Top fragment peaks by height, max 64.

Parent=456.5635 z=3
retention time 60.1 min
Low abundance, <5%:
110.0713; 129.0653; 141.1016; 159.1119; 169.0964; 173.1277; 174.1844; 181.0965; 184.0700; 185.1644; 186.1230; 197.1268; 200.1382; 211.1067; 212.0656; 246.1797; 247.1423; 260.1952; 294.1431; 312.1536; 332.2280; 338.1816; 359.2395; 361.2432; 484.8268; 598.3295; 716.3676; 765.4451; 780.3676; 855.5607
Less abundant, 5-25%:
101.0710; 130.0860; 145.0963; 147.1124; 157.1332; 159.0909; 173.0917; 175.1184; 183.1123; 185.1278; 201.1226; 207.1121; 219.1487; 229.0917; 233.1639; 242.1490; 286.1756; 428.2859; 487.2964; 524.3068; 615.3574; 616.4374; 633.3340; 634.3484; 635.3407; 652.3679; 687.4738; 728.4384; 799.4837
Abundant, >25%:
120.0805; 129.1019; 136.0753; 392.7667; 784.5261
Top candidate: FVNNLM[Oxidation]WDGKK
ID confidence: 99%
Modifications: oxidation on M6 | Chemical formula: C62H94N16O17S | Matched intensity: 33% | Bond coverage: 5 of 10 | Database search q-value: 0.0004 | Order taken from the database: F1-V2, N3-L5, W7-D8, G9-K10
Peak identities:
| m/z | ion |
|---|---|
| 120.0805 | imm(F) |
| 129.1019 | y1-H2O |
| 130.0860 | y1-NH3 |
| 147.1124 | y1 |
| 159.0909 | imm(W) |
| 219.1487 | a2 |
| 247.1423 | b2 |
| 332.2280 | y3 |
| 633.3340 | y5 |
| 716.3676 | y6-CH4SO |
| 780.3676 | y6 |

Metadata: Metaproteomics of free-living bacterioplankton (0.2–3 µm) during a North Sea spring phytoplankton bloom, sampled at 7 am and 9 pm on three consecutive days to resolve semi-diurnal changes, plus single morning samples six days before and four days after to capture longer-term changes. Each filter was analysed in replicate by gel fractionation LC-MS/MS. Recorded for this sample: organism: bacterioplankton community (unclassified bacteria); material: seawater, 0.2-3 µm filter fraction (free-living bacteria); setting: coastal North Sea, 1 m depth, spring phytoplankton bloom; time: sampling day 7; time of day: 9 pm (late); fraction: gel slice 19. Protease for the digest: trypsin. Acquired on Q Exactive with HCD.